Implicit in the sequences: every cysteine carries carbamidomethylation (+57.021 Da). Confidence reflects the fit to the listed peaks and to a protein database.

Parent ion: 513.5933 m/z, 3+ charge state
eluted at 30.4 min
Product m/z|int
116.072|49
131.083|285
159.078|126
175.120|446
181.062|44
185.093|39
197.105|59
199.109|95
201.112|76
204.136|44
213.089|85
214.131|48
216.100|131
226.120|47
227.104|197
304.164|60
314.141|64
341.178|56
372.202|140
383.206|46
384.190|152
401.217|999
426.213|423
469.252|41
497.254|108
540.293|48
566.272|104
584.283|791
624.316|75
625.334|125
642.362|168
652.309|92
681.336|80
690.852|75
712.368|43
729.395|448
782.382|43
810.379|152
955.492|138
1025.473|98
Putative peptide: SAGRPDPQ(deam)SQLPER (confidence 0.99)
Modifications: deamidation on Q8
Formula: C63H103N21O24
Calculated mass: 1537.7485 Da
Precursor error: +6.2 ppm
Bonds covered: 12 of 13
Precursor neutral mass: 1537.758 Da
Interpreted peaks:
401.217,y3
584.283,b6
729.395,y6
175.120,y1
426.213,internal GRPD
131.083,a2
227.104,internal PQ(deam)
642.362,y5
384.190,y3-NH3
810.379,b8
372.202,b4
955.492,y8
216.100,b3
159.078,b2
625.334,y5-NH3
566.272,b6-H2O
1025.473,b10
199.109,internal PQ(deam)-CO
213.089,internal PD
681.336,b7
201.112,y3 2+
690.852,y12 2+
304.164,y2
214.131,internal GR
383.206,y3-H2O
712.368,y6-NH3
782.382,a8
469.252,b5
185.093,internal PD-CO

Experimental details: The analysed material came from Homo sapiens. Digestion enzyme: trypsin. Tandem mass spectra were obtained by HCD.